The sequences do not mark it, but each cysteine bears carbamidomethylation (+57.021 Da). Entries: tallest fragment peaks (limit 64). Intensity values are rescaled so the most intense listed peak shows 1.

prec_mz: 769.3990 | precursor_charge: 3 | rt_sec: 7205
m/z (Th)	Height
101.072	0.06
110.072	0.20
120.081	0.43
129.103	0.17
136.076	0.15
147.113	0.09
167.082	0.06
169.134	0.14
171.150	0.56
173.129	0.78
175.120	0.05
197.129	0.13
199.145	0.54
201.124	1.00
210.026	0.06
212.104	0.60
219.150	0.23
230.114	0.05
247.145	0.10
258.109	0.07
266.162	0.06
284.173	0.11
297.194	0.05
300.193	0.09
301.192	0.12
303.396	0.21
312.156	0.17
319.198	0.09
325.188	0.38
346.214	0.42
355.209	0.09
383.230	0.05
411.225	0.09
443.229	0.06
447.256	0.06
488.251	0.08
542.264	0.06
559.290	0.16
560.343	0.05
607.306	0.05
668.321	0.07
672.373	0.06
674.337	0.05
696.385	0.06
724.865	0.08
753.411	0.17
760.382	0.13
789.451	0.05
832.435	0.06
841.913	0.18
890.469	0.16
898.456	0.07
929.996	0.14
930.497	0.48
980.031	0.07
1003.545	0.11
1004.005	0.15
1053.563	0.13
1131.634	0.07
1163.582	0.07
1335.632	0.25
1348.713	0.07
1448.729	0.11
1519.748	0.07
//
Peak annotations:
m/z 110.072: Imm-H
m/z 129.103: y1-H2O
m/z 136.076: Imm-Y
m/z 147.113: y1
m/z 173.129: a2
m/z 201.124: b2
m/z 266.162: y2-H2O
m/z 284.173: y2
m/z 300.193: b3
m/z 325.188: int PNI
m/z 355.209: y3
m/z 488.251: int PNIY
m/z 559.290: int PNIYA
m/z 668.321: y12²⁺
m/z 672.373: int PNIYAI
m/z 696.385: y6
m/z 724.865: y13²⁺
m/z 753.411: y7
m/z 760.382: y14²⁺
m/z 841.913: y15²⁺
m/z 890.469: y8
m/z 898.456: y16²⁺
m/z 1003.545: y9
m/z 1004.005: y18²⁺
m/z 1163.582: y10
m/z 1335.632: y12
m/z 1448.729: y13
m/z 1519.748: y14
Sequence: TVVPNIYAIGDCIHGPMLAHK
Probability: 0.99
Other possibilities: n/a
Chemical formula: C103H164N28O28S2
Source protein: Dihydrolipoyl dehydrogenase (Dld, Q9VVL7)
Protein positions: 340-360
Protein's organism: Drosophila melanogaster
Measured neutral mass: 2305.175 Da

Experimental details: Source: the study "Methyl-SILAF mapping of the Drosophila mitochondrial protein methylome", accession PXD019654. Species of origin: Drosophila melanogaster. Peptides were generated by digestion with trypsin. Fragmentation = HCD.